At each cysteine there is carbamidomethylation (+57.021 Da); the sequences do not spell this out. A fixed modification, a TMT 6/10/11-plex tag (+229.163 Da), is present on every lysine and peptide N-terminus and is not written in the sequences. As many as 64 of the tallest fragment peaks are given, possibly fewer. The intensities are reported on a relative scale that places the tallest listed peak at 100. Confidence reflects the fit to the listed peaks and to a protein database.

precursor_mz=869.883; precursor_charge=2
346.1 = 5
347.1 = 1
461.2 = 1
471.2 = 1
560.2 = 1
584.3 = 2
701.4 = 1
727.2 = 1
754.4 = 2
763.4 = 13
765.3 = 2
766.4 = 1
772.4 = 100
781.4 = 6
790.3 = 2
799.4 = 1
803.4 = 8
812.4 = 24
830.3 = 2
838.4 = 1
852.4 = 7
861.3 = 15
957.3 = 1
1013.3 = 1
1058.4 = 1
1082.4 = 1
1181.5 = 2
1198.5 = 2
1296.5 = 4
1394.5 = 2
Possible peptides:
#1 TAS[+79.9663]LTS[+79.9663]AASVDGNR 35%
#2 TAS[+79.9663]LT[+79.9663]SAASVDGNR 25%
#3 T[+79.9663]ASLTS[+79.9663]AASVDGNR 10%
#4 T[+79.9663]ASLT[+79.9663]SAASVDGNR 10%
Localization is not certain.
Fragment annotation, taking the likeliest candidate: y(3)+ (346.1), y(4)+ (461.2), b(3)-H3PO4+ (471.2), y(5)+ (560.2), b(4)-H3PO4+ (584.3), b(5)-H2O+ (765.3), b(5)-H2O+ 13C (766.4), y(8)-NH3+ (772.4), b(6)-H3PO4+ (852.4)

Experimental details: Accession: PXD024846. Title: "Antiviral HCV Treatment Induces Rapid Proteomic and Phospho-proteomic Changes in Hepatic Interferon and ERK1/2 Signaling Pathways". Sample species: Homo sapiens. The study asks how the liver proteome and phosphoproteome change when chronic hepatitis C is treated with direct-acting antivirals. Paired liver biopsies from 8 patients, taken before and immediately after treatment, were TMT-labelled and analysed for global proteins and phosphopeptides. Experimental condition: material: liver biopsy; clinical group: chronic hepatitis C virus infection; treatment: before and after direct-acting antiviral therapy mixed in TMT plex. Data were collected on Orbitrap Fusion. MS2 resolution: low (0.5 m/z tolerance).